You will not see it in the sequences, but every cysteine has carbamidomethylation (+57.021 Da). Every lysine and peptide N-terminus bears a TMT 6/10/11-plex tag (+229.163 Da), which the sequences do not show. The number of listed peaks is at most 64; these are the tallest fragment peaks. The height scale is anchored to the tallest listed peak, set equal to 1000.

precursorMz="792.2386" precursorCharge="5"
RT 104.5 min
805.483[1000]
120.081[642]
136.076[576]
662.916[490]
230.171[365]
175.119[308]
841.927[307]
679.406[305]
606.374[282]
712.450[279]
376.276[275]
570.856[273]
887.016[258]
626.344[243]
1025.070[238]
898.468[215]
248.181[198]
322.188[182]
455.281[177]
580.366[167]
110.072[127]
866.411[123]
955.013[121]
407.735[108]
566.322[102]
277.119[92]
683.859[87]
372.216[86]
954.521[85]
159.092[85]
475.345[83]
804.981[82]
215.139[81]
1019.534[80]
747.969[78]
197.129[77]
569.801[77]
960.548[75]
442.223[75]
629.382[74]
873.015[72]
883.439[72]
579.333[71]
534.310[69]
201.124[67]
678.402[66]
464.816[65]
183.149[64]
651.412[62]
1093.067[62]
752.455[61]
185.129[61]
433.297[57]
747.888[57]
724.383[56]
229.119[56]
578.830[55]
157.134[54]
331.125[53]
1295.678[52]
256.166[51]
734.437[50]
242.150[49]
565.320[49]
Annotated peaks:
175.119	y1 +R
883.439	y7
442.223	y7^2
569.801	y10^2 +AAL
626.344	y11^2 +L
683.859	y12^2 +D
747.888	y13^2 +Q
841.927	y15^2 +TS
898.468	y16^2 +L
955.013	y17^2 +L
1019.534	y18^2 +E
1093.067	y19^2 +F
464.816	b4^2
570.856	b6^2 +PD
606.374	b7^2 +A
662.916	b8^2 +L
712.450	b9^2 +V
747.969	b10^2 +A
805.483	b11^2 +D
887.016	b12^2 +Y
960.548	b13^2 +F
1025.070	b14^2 +E
866.411	y7-NH3
157.134	int AL-CO
185.129	int AL
197.129	int VP
201.124	int DL-CO
215.139	int LT
229.119	int DL
256.166	int LAA
277.119	int FE
331.125	int SQD
120.081	imm. F
136.076	imm. Y
230.171	tag ion
Best match: LEKVPDALVADYFELLTSQDLAALPENPRDR
Assignment confidence: almost certain, 99%
Modifications: only the fixed ones | Formula: C172[13C]8H288N42[15N]2O55 | Monoisotopic mass: 3956.1301 Da | Precursor error: +6.7 ppm | Observed mass: 3956.157 Da | Order not fixed by the main ion series: L1-V4, P5-D6, T17-S18, A22-L24, P25-D30

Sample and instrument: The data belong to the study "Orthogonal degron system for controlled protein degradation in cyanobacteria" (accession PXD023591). Origin (species): Synechococcus elongatus PCC 7942 = FACHB-805. Acetone precipitation, TFE-assisted reduction/alkylation, trypsin/LysC digestion, C18 StageTip cleanup, TMT labelling and pooling; nanoLC C18 125-min gradient on Q Exactive HF-X, top-15 HCD DDA. Sample conditions: strain: PCC 7942; method: TMT labelling, nanoLC-MS/MS Q Exactive HF-X, HCD DDA; mixed conditions: uninduced, 2 h induced, 4 h induced degron system (3 replicates each). Digestion: trypsin.